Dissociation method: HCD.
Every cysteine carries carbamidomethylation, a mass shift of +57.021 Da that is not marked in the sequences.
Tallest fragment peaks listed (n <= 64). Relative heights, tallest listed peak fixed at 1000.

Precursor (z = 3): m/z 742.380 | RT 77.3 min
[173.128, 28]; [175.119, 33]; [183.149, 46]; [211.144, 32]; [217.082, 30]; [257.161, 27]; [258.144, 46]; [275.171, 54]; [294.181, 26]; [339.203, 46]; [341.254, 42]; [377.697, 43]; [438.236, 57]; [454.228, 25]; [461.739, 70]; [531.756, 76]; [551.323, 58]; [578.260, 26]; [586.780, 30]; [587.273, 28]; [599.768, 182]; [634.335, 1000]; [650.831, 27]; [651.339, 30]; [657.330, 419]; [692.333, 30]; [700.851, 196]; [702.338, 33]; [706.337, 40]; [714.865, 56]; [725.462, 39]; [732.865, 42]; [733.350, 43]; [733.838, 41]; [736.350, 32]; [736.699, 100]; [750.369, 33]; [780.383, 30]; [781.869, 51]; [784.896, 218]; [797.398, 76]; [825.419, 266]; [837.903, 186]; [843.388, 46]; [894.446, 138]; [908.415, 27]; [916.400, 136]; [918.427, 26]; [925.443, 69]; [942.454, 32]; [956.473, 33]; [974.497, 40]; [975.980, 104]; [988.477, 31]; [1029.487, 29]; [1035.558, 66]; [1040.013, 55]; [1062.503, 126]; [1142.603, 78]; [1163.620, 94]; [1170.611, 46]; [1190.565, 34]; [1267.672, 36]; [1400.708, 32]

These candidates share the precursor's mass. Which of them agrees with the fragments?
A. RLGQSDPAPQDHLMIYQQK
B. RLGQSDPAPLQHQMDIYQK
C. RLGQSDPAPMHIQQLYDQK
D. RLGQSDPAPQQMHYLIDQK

B, which is RLGQSDPAPLQHQMDIYQK. b and y ions matched: 10 for A, 24 for B, 13 for C and 10 for D.

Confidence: secure
Peak annotations: y2 275.171, y3 438.236, y4 551.323, y6 797.398, y7 925.443, y8 1062.503, y8 2+ 531.756, y9 1190.565, y11 1400.708, y11 2+ 700.851, y13 2+ 784.896, b6 657.330, b7 2+ 377.697, b8 825.419, b9 2+ 461.739, b10 1035.558, b11 1163.620, b12 2+ 650.831, b13 2+ 714.865, b14 2+ 780.383, b15 2+ 837.903, b16 2+ 894.446, b17 2+ 975.980, b18 2+ 1040.013, y2-H2O 257.161, y2-NH3 258.144, y7-NH3 908.415, y7-H2O 2+ 454.228, y9-H2O 2+ 586.780, y9-NH3 2+ 587.273, y11-NH3 2+ 692.333, parent-NH3 3+ 736.699, internal-PL-CO 183.149, internal-PL 211.144, internal-PLQ 339.203, b12 2+ 13C 651.339